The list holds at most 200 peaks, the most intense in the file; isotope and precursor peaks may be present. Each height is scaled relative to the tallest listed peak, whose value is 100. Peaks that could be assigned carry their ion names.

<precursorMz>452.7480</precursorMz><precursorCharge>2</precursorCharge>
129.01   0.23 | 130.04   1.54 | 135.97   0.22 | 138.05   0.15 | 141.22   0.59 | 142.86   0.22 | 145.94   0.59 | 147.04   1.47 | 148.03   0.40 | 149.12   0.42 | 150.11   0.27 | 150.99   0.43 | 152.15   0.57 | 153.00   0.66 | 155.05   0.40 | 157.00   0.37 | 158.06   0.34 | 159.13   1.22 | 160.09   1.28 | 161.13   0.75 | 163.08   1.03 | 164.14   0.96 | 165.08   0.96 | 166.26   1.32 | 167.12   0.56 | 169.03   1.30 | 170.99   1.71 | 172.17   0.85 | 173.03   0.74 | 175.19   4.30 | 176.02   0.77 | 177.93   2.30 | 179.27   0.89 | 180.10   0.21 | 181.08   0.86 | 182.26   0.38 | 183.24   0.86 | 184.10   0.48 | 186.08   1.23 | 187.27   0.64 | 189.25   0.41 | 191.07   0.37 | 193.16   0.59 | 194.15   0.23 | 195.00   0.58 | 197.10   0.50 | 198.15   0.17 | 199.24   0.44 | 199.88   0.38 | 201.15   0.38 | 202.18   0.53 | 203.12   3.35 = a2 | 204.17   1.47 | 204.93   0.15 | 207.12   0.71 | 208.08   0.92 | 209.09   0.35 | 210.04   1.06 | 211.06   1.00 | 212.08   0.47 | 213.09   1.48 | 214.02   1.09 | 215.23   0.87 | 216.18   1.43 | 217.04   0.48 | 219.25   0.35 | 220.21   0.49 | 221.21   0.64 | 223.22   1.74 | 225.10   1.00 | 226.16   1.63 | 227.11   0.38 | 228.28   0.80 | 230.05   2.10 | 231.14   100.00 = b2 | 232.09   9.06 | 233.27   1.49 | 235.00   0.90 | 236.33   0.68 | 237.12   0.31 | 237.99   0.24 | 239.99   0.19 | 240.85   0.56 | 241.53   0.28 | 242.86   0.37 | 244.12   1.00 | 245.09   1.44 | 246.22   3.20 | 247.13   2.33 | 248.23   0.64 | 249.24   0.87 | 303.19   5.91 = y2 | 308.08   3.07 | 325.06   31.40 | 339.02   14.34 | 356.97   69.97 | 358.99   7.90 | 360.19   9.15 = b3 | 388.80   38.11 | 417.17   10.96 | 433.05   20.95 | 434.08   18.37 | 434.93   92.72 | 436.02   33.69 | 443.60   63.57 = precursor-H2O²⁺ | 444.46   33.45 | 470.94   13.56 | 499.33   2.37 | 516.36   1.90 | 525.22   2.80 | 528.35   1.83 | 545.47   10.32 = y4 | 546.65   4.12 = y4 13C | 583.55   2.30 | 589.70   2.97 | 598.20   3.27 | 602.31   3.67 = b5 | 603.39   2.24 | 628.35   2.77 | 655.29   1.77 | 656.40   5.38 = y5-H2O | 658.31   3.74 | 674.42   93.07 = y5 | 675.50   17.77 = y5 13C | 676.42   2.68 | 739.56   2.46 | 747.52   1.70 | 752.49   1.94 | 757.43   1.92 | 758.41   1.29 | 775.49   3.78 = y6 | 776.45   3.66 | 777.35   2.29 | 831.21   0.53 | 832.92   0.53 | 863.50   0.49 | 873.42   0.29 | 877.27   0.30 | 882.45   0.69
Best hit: ETENKRK 90%
Mods: none | Formula: C36H65N13O14 | Monoisotopic mass: 903.4774 Da | Share of listed intensity explained: 38% | Species: Saccharomyces cerevisiae | Observed mass: 903.481 Da | Stretches of unproven order: N4-K5, R6-K7

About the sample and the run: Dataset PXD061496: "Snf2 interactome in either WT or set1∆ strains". The biological source of the sample is Saccharomyces cerevisiae. The study asks whether the histone H3K4 methyltransferase complex SET1C/COMPASS interacts with and methylates the SWI/SNF remodeler subunit Snf2 in vivo. GFP-tagged Snf2 was affinity-purified with GFP nanobodies from wild-type and set1 deletion yeast strains (three biological replicates each, plus untagged controls), and co-purifying proteins and modifications were identified by LC-MS/MS. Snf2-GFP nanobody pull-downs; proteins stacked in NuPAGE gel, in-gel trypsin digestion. Protease for the digest: trypsin. These spectra were measured on Orbitrap Fusion. Low-resolution MS/MS; allow 0.5 m/z on fragment masses.